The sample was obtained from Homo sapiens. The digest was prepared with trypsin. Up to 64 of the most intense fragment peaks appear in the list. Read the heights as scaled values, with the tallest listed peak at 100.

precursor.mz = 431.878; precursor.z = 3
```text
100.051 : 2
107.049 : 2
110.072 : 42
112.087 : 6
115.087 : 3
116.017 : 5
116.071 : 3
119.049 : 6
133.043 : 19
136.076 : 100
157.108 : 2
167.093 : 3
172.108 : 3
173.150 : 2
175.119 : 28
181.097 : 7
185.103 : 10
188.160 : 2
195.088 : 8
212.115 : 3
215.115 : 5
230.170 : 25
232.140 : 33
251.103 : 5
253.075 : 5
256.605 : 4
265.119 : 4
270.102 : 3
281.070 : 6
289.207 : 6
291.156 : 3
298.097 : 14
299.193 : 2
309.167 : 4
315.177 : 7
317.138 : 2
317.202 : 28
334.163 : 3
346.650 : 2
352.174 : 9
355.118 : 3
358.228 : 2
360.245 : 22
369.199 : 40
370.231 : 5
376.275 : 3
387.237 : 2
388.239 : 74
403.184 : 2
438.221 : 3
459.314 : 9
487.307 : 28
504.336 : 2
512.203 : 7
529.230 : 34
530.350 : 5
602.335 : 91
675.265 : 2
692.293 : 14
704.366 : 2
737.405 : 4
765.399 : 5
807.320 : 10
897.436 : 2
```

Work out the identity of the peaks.
y1 +R = 175.119 | y2 +G = 232.140 | y3 +H = 369.199 | y3++ = 185.103 | y4 +C(+57.02) = 529.230 | y4++ = 265.119 | y5 +Y = 692.293 | y5++ = 346.650 | y6 +D = 807.320 | b1 +(+229.16)-S = 317.202 | b2 +A = 388.239 | b3 +V = 487.307 | b4 +D = 602.335 | b5 +Y = 765.399 | y1-H2O = 157.108 | y2-NH3 = 215.115 | y3-NH3 = 352.174 | y4-NH3 = 512.203 | y4-NH3++ = 256.605 | y5-NH3 = 675.265 | b2-H2O = 370.231 | a1 = 289.207 | a2 = 360.245 | a3 = 459.314 | a5 = 737.405 | HG-CO internal = 167.093 | HG internal = 195.088 | C(+57.02)H-CO internal = 270.102 | C(+57.02)H internal = 298.097 | C(+57.02)HG internal = 355.118 | H immonium = 110.072 | R-NH3 immonium = 112.087 | C(cam) immonium = 133.043 | Y immonium = 136.076 | whole tag = 230.170

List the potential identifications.
(+229.16)-SAVDYC(+57.02)HGR 0.99

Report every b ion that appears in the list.
b1, b2, b3, b4 and b5.

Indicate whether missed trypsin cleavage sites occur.
Zero.